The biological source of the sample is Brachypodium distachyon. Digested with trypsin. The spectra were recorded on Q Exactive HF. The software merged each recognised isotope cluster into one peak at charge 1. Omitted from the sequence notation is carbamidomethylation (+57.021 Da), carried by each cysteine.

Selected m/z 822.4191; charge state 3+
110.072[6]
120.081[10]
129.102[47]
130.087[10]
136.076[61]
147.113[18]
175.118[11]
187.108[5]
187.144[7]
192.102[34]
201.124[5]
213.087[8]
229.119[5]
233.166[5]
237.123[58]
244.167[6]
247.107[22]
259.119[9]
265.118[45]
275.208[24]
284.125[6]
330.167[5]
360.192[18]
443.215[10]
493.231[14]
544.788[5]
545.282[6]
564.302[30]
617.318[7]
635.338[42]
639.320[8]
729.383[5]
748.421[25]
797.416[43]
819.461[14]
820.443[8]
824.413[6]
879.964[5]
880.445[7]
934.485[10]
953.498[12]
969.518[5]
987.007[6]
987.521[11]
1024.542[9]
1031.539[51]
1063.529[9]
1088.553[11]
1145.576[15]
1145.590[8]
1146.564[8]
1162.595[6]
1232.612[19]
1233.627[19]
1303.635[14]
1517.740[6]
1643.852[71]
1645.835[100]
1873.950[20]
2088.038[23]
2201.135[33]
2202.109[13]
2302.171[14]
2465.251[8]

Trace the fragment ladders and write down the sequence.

The precursor has m/z 822.4191 and charge 3+, which gives a neutral mass of 2464.235 Da.

y ions in order from the C-terminus, measured from water plus a proton (19.018):
y1 147.113: +128.095 = K
y2 275.208: +128.095 = K
y? 564.302: +289.094 = an unassigned stretch
y? 635.338: +71.036 = A
y? 748.421: +113.083 = L/I
y? 819.461: +71.040 = A
y? 934.485: +115.024 = D
y? 1031.539: +97.054 = P
y? 1088.553: +57.014 = G
y? 1145.576: +57.023 = G
y? 1232.612: +87.036 = S
y? 1303.635: +71.023 = A
y? 1517.740: +214.105 = a mass that would fit D + V
y? 1645.835: +128.095 = K
y? 1873.950: +228.115 = a mass that would fit D + L/I, or E + V
y? 2088.038: +214.088 = a mass that would fit D + V
y? 2201.135: +113.097 = L/I
y? 2302.171: +101.036 = T
How far from the last y ion to MH+? 163.07 = Y

b ladder from the N-terminus, baseline proton = 1.007:
b2 265.118: +264.111 = a mass that would fit T + Y
b4 493.231: +228.113 = a mass that would fit D + L/I, or E + V, or M + P
b? 1063.529: +570.298 = an unassigned stretch
b? 1162.595: +99.066 = V
b? 1233.627: +71.032 = A

Across the two ladders, b 493.231 to the complement of y 2088.038: 115.02 = D
Across the two ladders, b 493.231 to the complement of y 1873.950: 99.07 = V
Across the two ladders, b 1063.529 to the complement of y 1517.740: 115.02 = D

What the steps support is YTLDV[228.115]KDVASGGPDALA[289.094]KK; they leave the rest open. Mass does not tell L from I, so L stands for either.

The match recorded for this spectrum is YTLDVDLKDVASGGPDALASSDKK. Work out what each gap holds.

228.115 Da is DL, whose residues add up to 228.111.
289.094 Da is SSD, whose residues add up to 289.091.
Calculated mass 2464.233 Da; observed 2464.235 Da.

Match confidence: 99%
Fragment annotation:
147.113  y1 +K
275.208  y2 +K
564.302  y5 +SSD
635.338  y6 +A
748.421  y7 +L
819.461  y8 +A
934.485  y9 +D
1031.539  y10 +P
1088.553  y11 +G
544.788  y11(2+)
1145.576  y12 +G
1232.612  y13 +S
1303.635  y14 +A
1517.740  y16 +DV
1645.835  y17 +K
879.964  y18(2+) +L
1873.950  y19 +D
987.007  y20(2+) +V
2088.038  y21 +D
2201.135  y22 +L
2302.171  y23 +T
265.118  b2 +YT
493.231  b4 +LD
1063.529  b9
1162.595  b10 +V
1233.627  b11 +A
617.318  b11(2+)
129.102  y1-H2O
130.087  y1-NH3
187.108  y3-NH3(2+)
247.107  b2-H2O
360.192  b3-H2O
237.123  a2
2465.251  prec
201.124  internal LD-CO
213.087  internal PD
229.119  internal LD
284.125  internal PDA
330.167  internal TLD
443.215  internal LDVD
136.076  imm. Y